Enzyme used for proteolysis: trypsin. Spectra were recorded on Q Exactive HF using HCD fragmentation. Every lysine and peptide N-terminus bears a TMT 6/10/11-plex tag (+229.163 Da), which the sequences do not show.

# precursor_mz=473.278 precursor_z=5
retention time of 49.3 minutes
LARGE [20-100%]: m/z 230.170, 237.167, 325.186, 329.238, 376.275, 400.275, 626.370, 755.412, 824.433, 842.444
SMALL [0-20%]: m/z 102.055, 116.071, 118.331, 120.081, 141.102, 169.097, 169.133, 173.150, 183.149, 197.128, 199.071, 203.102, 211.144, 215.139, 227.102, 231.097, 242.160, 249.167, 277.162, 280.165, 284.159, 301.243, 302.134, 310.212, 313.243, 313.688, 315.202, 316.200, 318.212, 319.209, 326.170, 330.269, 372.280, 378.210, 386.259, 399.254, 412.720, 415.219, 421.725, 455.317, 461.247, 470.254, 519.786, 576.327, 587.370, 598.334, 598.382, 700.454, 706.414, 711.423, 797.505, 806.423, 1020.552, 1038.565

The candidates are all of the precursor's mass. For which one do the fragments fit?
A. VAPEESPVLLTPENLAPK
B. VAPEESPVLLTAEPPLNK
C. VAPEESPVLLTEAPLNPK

Answer: C
Matched ions (b and y): 8 for A, 10 for B and 12 for C.

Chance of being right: 99%
Assigned peaks: 376.275 = y1, 400.275 = b2, 230.170 = cleaved tag, 237.167 = y2²⁺, 842.444 = b6, 626.370 = b4, 824.433 = b6-H2O, 329.238 = b1, 325.186 = internal PLN, 755.412 = b5, 102.055 = immonium E, 183.149 = internal PL-CO, 587.370 = y3, 169.133 = internal PV-CO, 197.128 = internal PV, 211.144 = internal PL, 1038.565 = b8, 231.097 = internal TE, 310.212 = internal PVL, 455.317 = y2-H2O, 399.254 = y5²⁺, 797.505 = y5, 301.243 = a1, 302.134 = internal TEA, 227.102 = internal PE, 284.159 = internal SPV, 203.102 = internal TE-CO, 372.280 = a2, 700.454 = y4, 169.097 = internal AP, 141.102 = internal AP-CO, 215.139 = internal LT, 415.219 = internal LTEA, 1020.552 = b8-H2O